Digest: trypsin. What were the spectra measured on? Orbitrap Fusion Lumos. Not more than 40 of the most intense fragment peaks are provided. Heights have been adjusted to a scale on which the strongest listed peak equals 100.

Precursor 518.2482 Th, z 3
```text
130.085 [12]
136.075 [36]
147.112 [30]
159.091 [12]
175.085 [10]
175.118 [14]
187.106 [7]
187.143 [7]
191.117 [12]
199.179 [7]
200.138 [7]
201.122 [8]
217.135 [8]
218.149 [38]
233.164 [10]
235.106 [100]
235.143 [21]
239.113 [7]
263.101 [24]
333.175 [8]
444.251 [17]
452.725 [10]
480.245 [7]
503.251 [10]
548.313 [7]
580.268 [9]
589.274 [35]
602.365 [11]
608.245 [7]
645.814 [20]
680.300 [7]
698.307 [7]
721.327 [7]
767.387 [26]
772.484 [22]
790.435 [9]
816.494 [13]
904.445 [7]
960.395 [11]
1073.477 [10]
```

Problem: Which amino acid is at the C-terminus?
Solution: K, lysine.

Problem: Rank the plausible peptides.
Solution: DFIGDTHSSIFDAK
P(correct): 99%

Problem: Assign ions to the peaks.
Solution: y(1) 147.112, y(2) 218.149, y(3) 333.175, y(4) 480.245, y(7) 767.387, y(8) 904.445, y(8)++ 452.725, y(9)++ 503.251, y(11)++ 589.274, y(12)++ 645.814, b(2) 263.101, b(9) 960.395, b(10) 1073.477, y(1)-NH3 130.085, y(2)-H2O 200.138, y(2)-NH3 201.122, y(11)-H2O++ 580.268, a(2) 235.106, int TH 239.113

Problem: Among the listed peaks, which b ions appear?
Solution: b2, b9 and b10.

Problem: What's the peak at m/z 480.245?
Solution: You are looking at y(4) at m/z 480.245, which corresponds to the last 4 residues (FDAK), charge 1+.

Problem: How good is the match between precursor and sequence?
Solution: The calculated m/z comes out at 518.2475, for an error of +1.4 ppm.

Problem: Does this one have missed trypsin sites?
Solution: No missed cleavages.